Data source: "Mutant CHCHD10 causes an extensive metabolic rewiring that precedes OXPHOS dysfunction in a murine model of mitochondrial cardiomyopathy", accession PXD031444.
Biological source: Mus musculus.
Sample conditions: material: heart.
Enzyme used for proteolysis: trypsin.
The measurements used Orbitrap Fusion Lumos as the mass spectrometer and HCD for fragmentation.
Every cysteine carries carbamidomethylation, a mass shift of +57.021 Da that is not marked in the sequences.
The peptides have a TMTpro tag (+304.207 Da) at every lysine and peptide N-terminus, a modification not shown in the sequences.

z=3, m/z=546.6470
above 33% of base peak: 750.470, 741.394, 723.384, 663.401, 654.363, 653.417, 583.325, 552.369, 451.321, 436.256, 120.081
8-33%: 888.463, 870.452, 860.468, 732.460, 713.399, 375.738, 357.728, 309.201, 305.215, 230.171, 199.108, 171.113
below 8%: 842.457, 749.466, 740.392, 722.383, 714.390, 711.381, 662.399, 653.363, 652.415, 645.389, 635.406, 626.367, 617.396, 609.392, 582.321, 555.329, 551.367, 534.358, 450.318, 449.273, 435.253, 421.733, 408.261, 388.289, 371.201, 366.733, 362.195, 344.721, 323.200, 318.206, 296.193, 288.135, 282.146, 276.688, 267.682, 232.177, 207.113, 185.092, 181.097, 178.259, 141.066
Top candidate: MFASFPTTK
Confidence: 0.99
Mods: only the fixed ones; Share of listed intensity explained: 84%; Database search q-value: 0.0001
Assigned peaks: immonium F at 120.081 | internal PT-28 at 171.113 | internal PT-18 at 181.097 | internal PT at 199.108 | y2-18^2+ at 267.682 | y2^2+ at 276.688 | whole tag at 305.215 | y3-18^2+ at 318.206 | y4-18^2+ at 366.733 | y4^2+ at 375.738 | a1 at 408.261 | b1 at 436.256 | y5^2+ at 449.273 | y1 at 451.321 | y2-18 at 534.358 | y2 at 552.369 | a2 at 555.329 | b2 at 583.325 | a3 at 626.367 | y3-18 at 635.406 | y3 at 653.417 | b3 at 654.363 | a4 at 713.399 | b4-18 at 723.384 | y4-18 at 732.460 | b4 at 741.394 | y4 at 750.470 | a5 at 860.468 | b5-18 at 870.452 | b5 at 888.463